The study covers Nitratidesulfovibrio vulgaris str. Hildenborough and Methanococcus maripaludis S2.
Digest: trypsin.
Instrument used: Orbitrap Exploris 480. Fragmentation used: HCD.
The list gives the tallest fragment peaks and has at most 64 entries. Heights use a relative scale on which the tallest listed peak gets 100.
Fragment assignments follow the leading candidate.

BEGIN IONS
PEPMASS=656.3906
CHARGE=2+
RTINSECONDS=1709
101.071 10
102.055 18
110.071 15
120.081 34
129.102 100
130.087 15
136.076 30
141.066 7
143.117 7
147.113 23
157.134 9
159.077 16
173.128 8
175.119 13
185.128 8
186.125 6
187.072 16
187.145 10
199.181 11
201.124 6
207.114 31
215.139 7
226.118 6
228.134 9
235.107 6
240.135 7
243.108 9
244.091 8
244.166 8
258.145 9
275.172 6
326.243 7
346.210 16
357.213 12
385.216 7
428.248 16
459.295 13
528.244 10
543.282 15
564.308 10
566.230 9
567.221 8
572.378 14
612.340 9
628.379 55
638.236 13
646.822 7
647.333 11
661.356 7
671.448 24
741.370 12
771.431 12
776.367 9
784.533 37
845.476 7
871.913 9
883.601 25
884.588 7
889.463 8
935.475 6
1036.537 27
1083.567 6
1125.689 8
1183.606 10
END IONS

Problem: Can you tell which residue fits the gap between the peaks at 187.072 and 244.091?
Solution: Taking the difference yields 57.019, in agreement with glycine (G), residue mass 57.021.

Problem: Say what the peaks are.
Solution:
ion	m/z
imm(Q)	101.071
imm(E)	102.055
y1-H2O	129.102
y1-NH3	130.087
y1	147.113
a2	159.077
b2	187.072
int(GGQ)	243.108
b3	244.091
y2-NH3	258.145
y2	275.172
int(IVL)	326.243
y3	346.210
y4	459.295
b6	528.244
y5	572.378
y6	671.448
y7	784.533
y8	883.601

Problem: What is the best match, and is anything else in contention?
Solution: GEGGQVIVLIAQK (confidence 99%)

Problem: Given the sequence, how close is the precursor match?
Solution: Taking 656.3852 as the calculated m/z, the error equals +8.3 ppm.

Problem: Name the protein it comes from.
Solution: Helix-hairpin-helix motif:DEAD/DEAH box helicase:Helicase, C-terminal:Helix-hairpin-helix DNA-binding, class 1:ERCC4 domain (MMP1395, Q6LXF6, Methanococcus maripaludis), residues 449 to 461.

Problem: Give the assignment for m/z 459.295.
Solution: The m/z 459.295 peak is y4, meaning the last 4 residues (IAQK), charge 1+.

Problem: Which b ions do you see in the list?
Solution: b2, b3 and b6.